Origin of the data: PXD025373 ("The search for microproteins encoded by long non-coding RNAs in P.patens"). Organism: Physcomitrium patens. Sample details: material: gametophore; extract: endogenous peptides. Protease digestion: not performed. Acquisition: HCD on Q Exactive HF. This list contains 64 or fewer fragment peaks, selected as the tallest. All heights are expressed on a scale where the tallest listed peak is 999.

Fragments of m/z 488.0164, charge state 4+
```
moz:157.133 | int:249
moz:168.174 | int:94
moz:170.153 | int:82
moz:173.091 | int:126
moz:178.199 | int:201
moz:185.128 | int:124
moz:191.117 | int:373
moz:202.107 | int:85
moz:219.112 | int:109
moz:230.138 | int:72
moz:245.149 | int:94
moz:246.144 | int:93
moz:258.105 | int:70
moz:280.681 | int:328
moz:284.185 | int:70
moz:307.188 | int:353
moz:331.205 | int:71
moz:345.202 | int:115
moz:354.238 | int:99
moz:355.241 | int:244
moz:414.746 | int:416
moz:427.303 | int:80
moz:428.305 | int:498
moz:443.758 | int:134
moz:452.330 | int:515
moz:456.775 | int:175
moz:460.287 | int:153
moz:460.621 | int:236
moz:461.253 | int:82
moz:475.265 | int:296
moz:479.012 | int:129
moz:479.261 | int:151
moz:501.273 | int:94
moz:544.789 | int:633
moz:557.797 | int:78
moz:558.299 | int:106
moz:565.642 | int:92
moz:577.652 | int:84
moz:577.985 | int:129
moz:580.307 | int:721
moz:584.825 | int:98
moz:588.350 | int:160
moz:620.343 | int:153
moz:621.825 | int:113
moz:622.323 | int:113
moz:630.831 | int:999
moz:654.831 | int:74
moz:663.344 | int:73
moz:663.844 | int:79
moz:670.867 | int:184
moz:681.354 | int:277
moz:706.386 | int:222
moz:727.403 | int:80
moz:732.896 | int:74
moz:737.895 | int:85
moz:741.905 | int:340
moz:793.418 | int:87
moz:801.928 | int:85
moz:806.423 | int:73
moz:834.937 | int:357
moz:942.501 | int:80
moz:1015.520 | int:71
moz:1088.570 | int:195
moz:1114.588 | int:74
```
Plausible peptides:
1) AFKQITTASDNLRKEVQ | confident
PTMs: none; Monoisotopic mass: 1948.0378 Da; Bonds covered: 10 of 16; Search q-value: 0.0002; Source protein: Uncharacterized protein (LOC112291799, A0A2K1JIX3); Precursor neutral mass: 1948.036 Da; Order not fixed by the main ion series: A1-F2, N11-E15, V16-Q17
Annotated peaks:
```
moz:157.133 | int:249 | assignment:none
moz:168.174 | int:94 | assignment:none
moz:170.153 | int:82 | assignment:none
moz:173.091 | int:126 | assignment:none
moz:178.199 | int:201 | assignment:none
moz:185.128 | int:124 | assignment:none
moz:191.117 | int:373 | assignment:a2
moz:202.107 | int:85 | assignment:none
moz:219.112 | int:109 | assignment:b2
moz:230.138 | int:72 | assignment:none
moz:245.149 | int:94 | assignment:none
moz:246.144 | int:93 | assignment:y2
moz:258.105 | int:70 | assignment:none
moz:280.681 | int:328 | assignment:none
moz:284.185 | int:70 | assignment:none
moz:307.188 | int:353 | assignment:none
moz:331.205 | int:71 | assignment:none
moz:345.202 | int:115 | assignment:b6²⁺
moz:354.238 | int:99 | assignment:none
moz:355.241 | int:244 | assignment:none
moz:414.746 | int:416 | assignment:none
moz:427.303 | int:80 | assignment:none
moz:428.305 | int:498 | assignment:none
moz:443.758 | int:134 | assignment:y7²⁺
moz:452.330 | int:515 | assignment:none
moz:456.775 | int:175 | assignment:none
moz:460.287 | int:153 | assignment:none
moz:460.621 | int:236 | assignment:none
moz:461.253 | int:82 | assignment:none
moz:475.265 | int:296 | assignment:b4
moz:479.012 | int:129 | assignment:none
moz:479.261 | int:151 | assignment:none
moz:501.273 | int:94 | assignment:y8²⁺
moz:544.789 | int:633 | assignment:y9²⁺
moz:557.797 | int:78 | assignment:none
moz:558.299 | int:106 | assignment:none
moz:565.642 | int:92 | assignment:none
moz:577.652 | int:84 | assignment:y15³⁺
moz:577.985 | int:129 | assignment:y15³⁺ 13C
moz:580.307 | int:721 | assignment:y10²⁺
moz:584.825 | int:98 | assignment:none
moz:588.350 | int:160 | assignment:b5
moz:620.343 | int:153 | assignment:none
moz:621.825 | int:113 | assignment:y11-H2O²⁺
moz:622.323 | int:113 | assignment:y11-NH3²⁺
moz:630.831 | int:999 | assignment:y11²⁺
moz:654.831 | int:74 | assignment:none
moz:663.344 | int:73 | assignment:none
moz:663.844 | int:79 | assignment:none
moz:670.867 | int:184 | assignment:none
moz:681.354 | int:277 | assignment:y12²⁺
moz:706.386 | int:222 | assignment:none
moz:727.403 | int:80 | assignment:none
moz:732.896 | int:74 | assignment:none
moz:737.895 | int:85 | assignment:y13²⁺
moz:741.905 | int:340 | assignment:none
moz:793.418 | int:87 | assignment:y14-NH3²⁺
moz:801.928 | int:85 | assignment:y14²⁺
moz:806.423 | int:73 | assignment:none
moz:834.937 | int:357 | assignment:none
moz:942.501 | int:80 | assignment:none
moz:1015.520 | int:71 | assignment:none
moz:1088.570 | int:195 | assignment:y9
moz:1114.588 | int:74 | assignment:none
```